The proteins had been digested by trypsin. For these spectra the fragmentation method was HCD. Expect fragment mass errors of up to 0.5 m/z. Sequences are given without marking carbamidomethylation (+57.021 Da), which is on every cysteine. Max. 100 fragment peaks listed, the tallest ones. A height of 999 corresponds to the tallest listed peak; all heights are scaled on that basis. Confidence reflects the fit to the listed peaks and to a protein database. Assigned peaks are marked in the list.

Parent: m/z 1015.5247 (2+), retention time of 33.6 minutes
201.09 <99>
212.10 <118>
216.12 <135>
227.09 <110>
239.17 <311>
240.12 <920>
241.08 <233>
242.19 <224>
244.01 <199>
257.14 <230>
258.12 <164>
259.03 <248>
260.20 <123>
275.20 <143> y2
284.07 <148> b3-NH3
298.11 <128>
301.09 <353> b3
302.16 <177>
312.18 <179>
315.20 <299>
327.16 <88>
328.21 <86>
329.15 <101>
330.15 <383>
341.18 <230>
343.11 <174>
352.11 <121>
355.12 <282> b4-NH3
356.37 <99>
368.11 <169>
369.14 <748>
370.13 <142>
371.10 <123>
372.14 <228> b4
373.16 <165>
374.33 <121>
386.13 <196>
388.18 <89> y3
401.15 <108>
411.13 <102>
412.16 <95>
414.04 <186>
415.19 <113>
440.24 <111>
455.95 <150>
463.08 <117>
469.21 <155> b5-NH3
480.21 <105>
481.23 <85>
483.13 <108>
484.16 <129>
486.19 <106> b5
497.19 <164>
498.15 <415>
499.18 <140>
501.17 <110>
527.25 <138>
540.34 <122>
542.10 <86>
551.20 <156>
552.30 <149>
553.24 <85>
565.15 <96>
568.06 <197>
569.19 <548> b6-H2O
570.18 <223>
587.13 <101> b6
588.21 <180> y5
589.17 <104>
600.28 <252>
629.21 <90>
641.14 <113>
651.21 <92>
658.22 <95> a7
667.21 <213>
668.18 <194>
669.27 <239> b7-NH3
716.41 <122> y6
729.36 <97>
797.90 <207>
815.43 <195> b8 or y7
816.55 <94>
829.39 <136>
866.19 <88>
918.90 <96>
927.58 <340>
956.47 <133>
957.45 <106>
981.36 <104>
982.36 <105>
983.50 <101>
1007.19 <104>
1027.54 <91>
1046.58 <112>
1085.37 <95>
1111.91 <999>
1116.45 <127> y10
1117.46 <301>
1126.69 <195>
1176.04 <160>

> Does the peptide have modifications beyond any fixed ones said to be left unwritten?
Nope.

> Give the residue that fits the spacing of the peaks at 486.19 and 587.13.
A gap of 100.94 fits threonine (T), residue mass 101.05.

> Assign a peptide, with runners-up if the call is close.
ANDANTVEVADDVKAELKK (prob. 0.99)

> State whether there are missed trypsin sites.
2 in total, after K14 and K18.

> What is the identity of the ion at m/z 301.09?
The peak at m/z 301.09 is b3: the first 3 residues (AND), charge 1+.